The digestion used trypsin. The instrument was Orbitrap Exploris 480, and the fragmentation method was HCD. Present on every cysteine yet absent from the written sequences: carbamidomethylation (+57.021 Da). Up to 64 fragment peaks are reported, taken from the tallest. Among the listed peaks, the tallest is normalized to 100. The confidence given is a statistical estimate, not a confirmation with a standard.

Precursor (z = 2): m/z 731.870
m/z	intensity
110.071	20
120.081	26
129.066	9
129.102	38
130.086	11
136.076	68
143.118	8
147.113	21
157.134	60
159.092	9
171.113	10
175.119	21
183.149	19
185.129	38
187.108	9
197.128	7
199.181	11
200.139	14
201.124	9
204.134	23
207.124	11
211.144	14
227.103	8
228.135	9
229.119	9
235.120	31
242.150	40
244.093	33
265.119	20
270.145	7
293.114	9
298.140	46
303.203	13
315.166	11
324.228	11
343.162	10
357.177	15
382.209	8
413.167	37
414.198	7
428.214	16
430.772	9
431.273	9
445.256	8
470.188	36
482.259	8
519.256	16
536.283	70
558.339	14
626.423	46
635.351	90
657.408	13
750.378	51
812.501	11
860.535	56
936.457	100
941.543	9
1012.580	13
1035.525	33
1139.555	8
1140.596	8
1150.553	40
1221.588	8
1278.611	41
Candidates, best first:
1. ALGADVWDVPTYR | very high, 99%
Modified residues: none
Elemental formula: C67H99N17O20
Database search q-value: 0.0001
Assigned peaks: 175.12 (y1), 536.28 (y4), 635.35 (y5), 750.38 (y6), 936.46 (y7), 1035.53 (y8), 1150.55 (y9), 1221.59 (y10), 1278.61 (y11), 185.13 (b2), 242.15 (b3), 428.21 (b5), 519.26 (y4-17), 157.13 (a2), 129.07 (internal GA), 143.12 (internal LG-28), 171.11 (internal LG), 197.13 (internal VP), 244.09 (internal GAD), 265.12 (internal TY), 343.16 (internal GADV), 357.18 (internal LGAD), 136.08 (imm Y), 159.09 (imm W)